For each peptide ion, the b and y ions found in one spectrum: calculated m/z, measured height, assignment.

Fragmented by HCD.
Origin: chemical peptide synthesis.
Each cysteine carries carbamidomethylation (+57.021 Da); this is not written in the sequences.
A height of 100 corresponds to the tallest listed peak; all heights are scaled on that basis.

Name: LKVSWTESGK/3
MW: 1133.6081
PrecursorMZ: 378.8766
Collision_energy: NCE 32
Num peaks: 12
147.113 64 y1
204.134 57 y2
242.186 22 b2
291.166 100 y3
341.255 8 b3
420.209 41 y4
511.269 10 y9++
521.257 39 y5
614.366 5 b5
707.336 4 y6
794.368 10 y7
893.436 3 y8

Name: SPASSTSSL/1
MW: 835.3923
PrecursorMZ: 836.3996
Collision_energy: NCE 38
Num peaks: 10
132.102 5 y1
185.092 75 b2
219.134 15 y2
256.129 100 b3
306.166 5 y3
343.161 37 b4
430.193 6 b5
531.241 4 b6
618.273 3 b7
749.368 4 y8

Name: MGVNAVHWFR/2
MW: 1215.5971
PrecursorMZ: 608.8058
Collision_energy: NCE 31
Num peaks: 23
175.119 24 y1
189.069 43 b2
288.138 16 b3
322.187 22 y2
372.701 4 y5++
402.181 7 b4
408.219 6 y6++
448.216 2 b8++
465.241 32 y7++
473.218 16 b5
508.267 42 y3
514.775 21 y8++
543.286 37 y9++
572.286 4 b6
645.326 100 y4
709.345 10 b7
744.394 52 y5
815.431 39 y6
895.424 6 b8
929.474 68 y7
1028.542 7 y8
1042.493 2 b9
1085.564 18 y9

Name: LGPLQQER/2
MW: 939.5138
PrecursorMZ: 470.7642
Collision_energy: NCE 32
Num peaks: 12
171.113 20 b2
175.119 22 y1
268.166 9 b3
304.162 6 y2
337.185 2 y5++
385.711 100 y6++
414.222 28 y7++
432.220 16 y3
560.279 43 y4
673.363 25 y5
770.416 16 y6
827.437 26 y7

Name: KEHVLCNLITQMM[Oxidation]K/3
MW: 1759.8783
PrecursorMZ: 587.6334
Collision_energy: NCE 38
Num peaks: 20
147.113 60 y1
258.145 28 b2
294.148 55 y2
384.193 37 y6++
384.197 37 b6++
395.204 29 b3
425.189 61 y3
441.219 27 b7++
494.272 56 b4
497.757 19 y8++
497.761 19 b8++
553.247 12 y4
607.356 40 b5
654.295 100 y5
767.379 61 y6
767.387 61 b6
880.463 11 y7
881.430 60 b7
994.506 18 y8
994.514 18 b8

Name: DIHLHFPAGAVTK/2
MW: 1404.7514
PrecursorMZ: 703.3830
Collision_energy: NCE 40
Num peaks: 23
147.113 66 y1
229.118 11 b2
248.160 43 y2
347.229 13 y3
366.177 100 b3
382.198 13 b6++
418.266 7 y4
430.724 5 b7++
466.243 3 b8++
475.287 8 y5
479.261 37 b4
494.754 17 b9++
530.272 7 b10++
546.325 4 y6
589.327 7 y11++
616.320 25 b5
643.377 41 y7
763.389 37 b6
790.446 14 y8
927.505 11 y9
988.500 6 b9
1040.589 4 y10
1059.537 7 b10

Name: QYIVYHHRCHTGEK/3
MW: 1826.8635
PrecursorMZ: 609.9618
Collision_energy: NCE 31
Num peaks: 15
147.113 18 y1
292.129 14 b2
333.177 9 y3
405.213 6 b3
434.225 11 y4
444.211 6 y7++
512.741 26 y8++
581.270 48 y9++
629.301 4 b9++
662.802 84 y10++
712.336 100 y11++
768.878 98 y12++
841.386 5 b13++
850.410 17 y13++
1024.474 9 y8

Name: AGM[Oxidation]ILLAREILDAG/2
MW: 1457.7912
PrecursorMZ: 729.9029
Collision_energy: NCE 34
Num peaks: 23
129.066 2 b2
147.076 17 y2
262.103 10 y3
276.101 100 b3
375.187 4 y4
389.185 37 b4
421.749 4 b8++
486.271 11 b9++
502.269 20 b5
542.813 1 b10++
615.353 6 b6
656.868 1 b12++
686.391 2 b7
773.415 12 y7
842.492 5 b8
844.452 34 y8
957.536 49 y9
971.534 24 b9
1070.620 46 y10
1084.618 21 b10
1183.704 19 y11
1197.702 10 b11
1312.729 4 b12

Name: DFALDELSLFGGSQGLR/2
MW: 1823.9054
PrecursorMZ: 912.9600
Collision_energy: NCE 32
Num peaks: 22
175.119 12 y1
263.103 64 b2
288.203 4 y2
334.140 85 b3
345.224 12 y3
447.224 17 b4
473.283 7 y4
560.315 10 y5
562.251 10 b5
617.337 25 y6
674.358 93 y7
691.293 22 b6
804.377 10 b7
821.426 100 y8
891.409 5 b8
934.510 44 y9
1021.543 99 y10
1134.627 35 y11
1151.562 1 b10
1263.669 16 y12
1378.696 22 y13
1491.780 2 y14

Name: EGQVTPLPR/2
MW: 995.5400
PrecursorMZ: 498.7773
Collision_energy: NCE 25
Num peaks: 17
175.119 1 y1
187.071 1 b2
241.658 4 y4++
272.172 11 y2
292.182 3 y5++
315.130 20 b3
385.256 2 y3
405.745 4 y7++
414.198 7 b4
434.256 1 y8++
482.309 100 y4
515.246 4 b5
583.356 69 y5
682.425 37 y6
725.383 1 b7
810.483 2 y7
867.505 1 y8

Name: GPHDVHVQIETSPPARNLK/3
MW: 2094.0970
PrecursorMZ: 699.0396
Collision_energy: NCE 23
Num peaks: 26
147.113 22 y1
155.081 7 b2
292.140 16 b3
398.245 63 y7++
407.167 15 b4
435.714 35 b8++
441.761 15 y8++
492.257 32 b9++
506.236 13 b5
556.778 64 b10++
607.302 24 b11++
613.349 13 y11++
643.295 17 b6
650.818 36 b12++
677.378 25 y12++
726.912 17 y13++
742.363 12 b7
795.484 100 y7
844.976 21 y15++
870.422 8 b8
882.516 23 y8
902.489 39 y16++
918.461 11 b17++
971.019 28 y17++
975.003 19 b18++
983.563 29 y9

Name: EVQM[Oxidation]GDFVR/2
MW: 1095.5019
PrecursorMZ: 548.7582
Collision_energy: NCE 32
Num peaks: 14
175.119 31 y1
229.118 8 b2
274.187 16 y2
357.177 6 b3
370.673 4 y6++
421.256 45 y3
434.703 13 y7++
484.237 2 y8++
504.212 1 b4
536.283 12 y4
593.304 100 y5
740.340 40 y6
868.398 20 y7
967.467 1 y8

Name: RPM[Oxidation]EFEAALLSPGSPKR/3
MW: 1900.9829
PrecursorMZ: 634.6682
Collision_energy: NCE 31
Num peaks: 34
175.119 8 y1
244.153 1 y4++
254.161 1 b2
272.664 1 y5++
321.190 44 y6++
339.157 1 b5++
364.706 22 y7++
400.267 5 y3
401.197 1 b3
403.679 5 b6++
421.248 3 y8++
439.197 19 b7++
474.716 36 b8++
477.790 2 y9++
487.299 4 y4
513.309 1 y10++
530.239 2 b4
531.258 16 b9++
544.320 15 y5
587.800 3 b10++
631.316 5 b11++
641.373 100 y6
677.308 3 b5
728.405 82 y7
806.350 11 b6
841.489 32 y8
877.387 22 b7
948.424 69 b8
954.573 7 y9
1025.610 2 y10
1061.508 50 b9
1096.647 1 y11
1174.593 7 b10
1261.625 6 b11